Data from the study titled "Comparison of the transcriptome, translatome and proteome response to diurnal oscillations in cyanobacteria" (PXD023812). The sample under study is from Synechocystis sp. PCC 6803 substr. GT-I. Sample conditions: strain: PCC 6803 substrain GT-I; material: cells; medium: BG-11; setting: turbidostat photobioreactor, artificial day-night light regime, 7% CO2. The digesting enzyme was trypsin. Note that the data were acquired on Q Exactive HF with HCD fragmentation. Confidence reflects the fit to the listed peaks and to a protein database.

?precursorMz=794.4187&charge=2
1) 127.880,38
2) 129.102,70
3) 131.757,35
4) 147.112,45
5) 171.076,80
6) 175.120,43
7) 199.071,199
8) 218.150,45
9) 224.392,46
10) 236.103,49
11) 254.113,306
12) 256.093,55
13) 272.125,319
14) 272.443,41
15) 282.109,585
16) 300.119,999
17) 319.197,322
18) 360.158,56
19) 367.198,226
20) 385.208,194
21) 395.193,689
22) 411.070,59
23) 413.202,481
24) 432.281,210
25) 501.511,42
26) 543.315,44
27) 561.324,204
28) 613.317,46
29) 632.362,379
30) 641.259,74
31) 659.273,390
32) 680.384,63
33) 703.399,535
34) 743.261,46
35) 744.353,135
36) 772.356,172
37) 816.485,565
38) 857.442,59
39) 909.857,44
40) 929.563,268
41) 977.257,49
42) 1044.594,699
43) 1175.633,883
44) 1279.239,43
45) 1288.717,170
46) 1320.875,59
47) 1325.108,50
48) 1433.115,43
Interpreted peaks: 147.112 [y1], 218.150 [y2], 319.197 [y3], 432.281 [y4], 561.324 [y5], 632.362 [y6], 703.399 [y7], 816.485 [y8], 929.563 [y9], 1044.594 [y10], 1175.633 [y11], 1288.717 [y12], 199.071 [b2], 300.119 [b3], 413.202 [b4], 659.273 [b6], 772.356 [b7], 129.102 [y1-18], 543.315 [y5-18], 282.109 [b3-18], 395.193 [b4-18], 641.259 [b6-18], 171.076 [a2], 272.125 [a3], 385.208 [a4], 360.158 [internal-IMD]
First choice: [+26.0157]-DGTIMDLLAAEITAK
ID confidence: 0.90
Calculated mass: 1586.8226 Da
Mass error: +0.2 ppm
Organism: Synechocystis sp.
Neutral mass: 1586.823 Da
Order not shown by the fragments: D1-G2